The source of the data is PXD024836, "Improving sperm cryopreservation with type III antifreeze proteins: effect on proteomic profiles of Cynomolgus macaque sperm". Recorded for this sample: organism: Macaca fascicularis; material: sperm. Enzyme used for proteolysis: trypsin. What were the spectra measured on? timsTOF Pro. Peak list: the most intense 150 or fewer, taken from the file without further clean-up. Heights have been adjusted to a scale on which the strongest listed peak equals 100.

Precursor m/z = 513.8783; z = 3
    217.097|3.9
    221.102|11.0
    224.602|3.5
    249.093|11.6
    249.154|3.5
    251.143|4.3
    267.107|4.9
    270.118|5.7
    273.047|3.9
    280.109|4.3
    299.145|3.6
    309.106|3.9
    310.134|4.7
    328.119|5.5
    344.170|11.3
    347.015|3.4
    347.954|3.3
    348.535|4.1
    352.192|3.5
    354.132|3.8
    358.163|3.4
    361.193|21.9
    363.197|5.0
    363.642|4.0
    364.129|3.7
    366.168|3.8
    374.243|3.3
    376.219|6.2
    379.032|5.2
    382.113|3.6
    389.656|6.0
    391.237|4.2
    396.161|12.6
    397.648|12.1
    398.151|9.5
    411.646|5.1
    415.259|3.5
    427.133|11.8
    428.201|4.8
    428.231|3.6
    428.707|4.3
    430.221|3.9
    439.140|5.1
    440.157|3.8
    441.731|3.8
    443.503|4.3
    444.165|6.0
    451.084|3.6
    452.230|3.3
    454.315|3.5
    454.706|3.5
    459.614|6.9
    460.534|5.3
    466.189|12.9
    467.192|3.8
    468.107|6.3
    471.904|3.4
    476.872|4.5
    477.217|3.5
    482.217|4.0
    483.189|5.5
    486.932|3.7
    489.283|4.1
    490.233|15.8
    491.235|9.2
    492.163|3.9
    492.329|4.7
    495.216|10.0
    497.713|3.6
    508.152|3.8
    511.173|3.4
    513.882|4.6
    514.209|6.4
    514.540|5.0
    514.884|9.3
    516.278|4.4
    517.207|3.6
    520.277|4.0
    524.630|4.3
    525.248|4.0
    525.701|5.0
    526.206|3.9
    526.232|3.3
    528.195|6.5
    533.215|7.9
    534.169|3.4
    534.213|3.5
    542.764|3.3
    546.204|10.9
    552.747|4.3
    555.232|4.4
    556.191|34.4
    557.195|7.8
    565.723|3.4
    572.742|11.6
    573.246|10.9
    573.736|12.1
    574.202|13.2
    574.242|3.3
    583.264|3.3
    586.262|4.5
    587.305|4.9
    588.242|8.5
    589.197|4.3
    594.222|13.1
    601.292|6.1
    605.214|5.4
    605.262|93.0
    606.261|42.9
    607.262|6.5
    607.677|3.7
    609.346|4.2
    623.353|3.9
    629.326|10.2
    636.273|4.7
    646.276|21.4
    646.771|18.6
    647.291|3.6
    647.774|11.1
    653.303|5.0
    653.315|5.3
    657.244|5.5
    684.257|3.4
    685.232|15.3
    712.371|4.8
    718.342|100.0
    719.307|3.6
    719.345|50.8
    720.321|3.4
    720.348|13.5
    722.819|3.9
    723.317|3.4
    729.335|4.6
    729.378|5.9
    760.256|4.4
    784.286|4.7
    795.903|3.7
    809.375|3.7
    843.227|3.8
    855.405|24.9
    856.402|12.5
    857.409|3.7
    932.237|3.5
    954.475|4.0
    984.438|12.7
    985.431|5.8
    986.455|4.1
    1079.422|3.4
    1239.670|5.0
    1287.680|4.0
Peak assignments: 361.193 y2 +WR, 490.233 y3 +E, 605.262 y4 +D, 718.342 y5 +I, 855.405 y6 +H, 428.201 y6^2+, 984.438 y7 +E, 572.742 y8^2+ +C(cam), 646.276 y9^2+ +F, 476.872 y10^3+ +H, 249.093 b2 +(pyro)-QH, 396.161 b3 +F, 556.191 b4 +C(cam), 685.232 b5 +E, 411.646 b6^2+ +H, 525.701 b8^2+ +ID, 344.170 y2-17, 588.242 y4-17, 221.102 a2, 528.195 a4, 513.882 prec^3+, 267.107 int(EH), 427.133 int(C(cam)EH), 495.216 int(EHID), 574.202 int(HFC(cam)E), 428.707 y6^2+ isotope, 491.235 y3 isotope, 526.206 b8^2+ isotope, 557.195 b4 isotope, 573.246 y8^2+ isotope, 606.261 y4 isotope, 607.262 y4 2nd isotope, 719.345 y5 isotope, 720.348 y5 2nd isotope, 856.402 y6 isotope, 857.409 y6 2nd isotope
Possible peptides:
#1 (pyro)-QHFC(cam)EHIDEWR (near certain, 99%)
Calculated monoisotopic mass: 1538.6361 Da
Precursor mass error: -14.9 ppm
Explained intensity: 53%
Bond coverage: 9 of 10
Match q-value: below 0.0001
Measured neutral mass: 1538.613 Da
Stretches of unproven order: W10-R11